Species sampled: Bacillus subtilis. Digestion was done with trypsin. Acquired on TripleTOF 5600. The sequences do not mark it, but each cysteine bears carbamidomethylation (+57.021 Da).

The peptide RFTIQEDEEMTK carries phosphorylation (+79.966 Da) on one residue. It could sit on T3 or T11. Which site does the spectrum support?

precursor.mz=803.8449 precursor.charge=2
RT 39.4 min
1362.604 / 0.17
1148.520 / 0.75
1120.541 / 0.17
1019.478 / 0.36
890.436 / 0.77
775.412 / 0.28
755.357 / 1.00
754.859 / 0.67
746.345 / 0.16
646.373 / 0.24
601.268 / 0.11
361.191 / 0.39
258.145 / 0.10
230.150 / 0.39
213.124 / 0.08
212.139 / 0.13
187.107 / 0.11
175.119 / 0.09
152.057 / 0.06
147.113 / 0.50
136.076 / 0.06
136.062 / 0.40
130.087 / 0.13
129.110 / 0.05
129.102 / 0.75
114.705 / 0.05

Answer: T11 (RFTIQEDEEMT(ph)K). b7 at 890.436, b8 at 1019.478 and b9 at 1148.520: consistent with T11, not with T3.

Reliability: 0.99
Matched peaks: 755.36 (prec-H3PO4++ 13C) | 890.44 (b7) | 129.10 (y1-H2O) | 1148.52 (b9) | 754.86 (prec-H3PO4++) | 147.11 (y1) | 361.19 (y3-H3PO4) | 230.15 (y2-H3PO4) | 1019.48 (b8) | 775.41 (b6) | 646.37 (b5) | 1362.60 (b11-H3PO4) | 130.09 (y1-NH3)